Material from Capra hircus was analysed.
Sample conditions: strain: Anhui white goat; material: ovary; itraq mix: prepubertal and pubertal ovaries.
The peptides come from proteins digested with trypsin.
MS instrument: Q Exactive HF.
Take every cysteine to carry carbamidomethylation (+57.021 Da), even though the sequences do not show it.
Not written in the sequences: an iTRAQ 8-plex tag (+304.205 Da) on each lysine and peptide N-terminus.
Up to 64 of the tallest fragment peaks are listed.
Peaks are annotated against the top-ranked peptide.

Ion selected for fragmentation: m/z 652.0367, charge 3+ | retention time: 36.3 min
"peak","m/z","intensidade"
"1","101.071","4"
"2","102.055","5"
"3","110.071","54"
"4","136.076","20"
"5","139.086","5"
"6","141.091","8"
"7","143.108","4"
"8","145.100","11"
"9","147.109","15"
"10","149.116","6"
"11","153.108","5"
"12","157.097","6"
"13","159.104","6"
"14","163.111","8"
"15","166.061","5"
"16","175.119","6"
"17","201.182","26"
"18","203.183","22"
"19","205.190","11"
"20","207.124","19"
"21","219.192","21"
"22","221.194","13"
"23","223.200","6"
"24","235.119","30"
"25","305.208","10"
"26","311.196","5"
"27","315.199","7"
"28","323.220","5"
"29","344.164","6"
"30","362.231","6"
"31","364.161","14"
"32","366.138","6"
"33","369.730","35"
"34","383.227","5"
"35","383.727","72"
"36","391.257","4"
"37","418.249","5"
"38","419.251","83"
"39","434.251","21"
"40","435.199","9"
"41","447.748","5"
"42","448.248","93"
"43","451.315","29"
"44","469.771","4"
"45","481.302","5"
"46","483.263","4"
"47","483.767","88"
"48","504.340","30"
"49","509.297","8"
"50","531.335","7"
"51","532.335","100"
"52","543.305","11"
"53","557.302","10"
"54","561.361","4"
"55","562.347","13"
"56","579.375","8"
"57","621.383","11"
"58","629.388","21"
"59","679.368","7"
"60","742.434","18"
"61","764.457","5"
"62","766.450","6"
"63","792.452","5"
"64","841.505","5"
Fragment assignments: Imm-Q 101.071 | Imm-E 102.055 | Imm-H 110.071 | Imm-Y 136.076 | internal-PH-CO 207.124 | internal-PH 235.119 | intact tag 305.208 | internal-PHE 364.161 | b4++ 383.727 | a1 391.257 | b1 419.251 | internal-PHEA 435.199 | b5++ 448.248 | y1 451.315 | b6++ 483.767 | a2 504.340 | b2 532.335 | b7++ 557.302 | y2-H2O 561.361 | y2-NH3 562.347 | y2 579.375 | b3 629.388 | b9-H2O++ 679.368 | y3 742.434 | b4 766.450 | y4 841.505
Ranking:
#1 NIPHEAFVYQK (prob. 0.99)
Modified residues: only the fixed ones
Chemical formula: C77[13C]14H140N22[15N]2O23
Monoisotopic mass: 1953.0934 Da
Bonds covered: 10 of 10
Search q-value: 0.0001
Order not fixed by the main ion series: none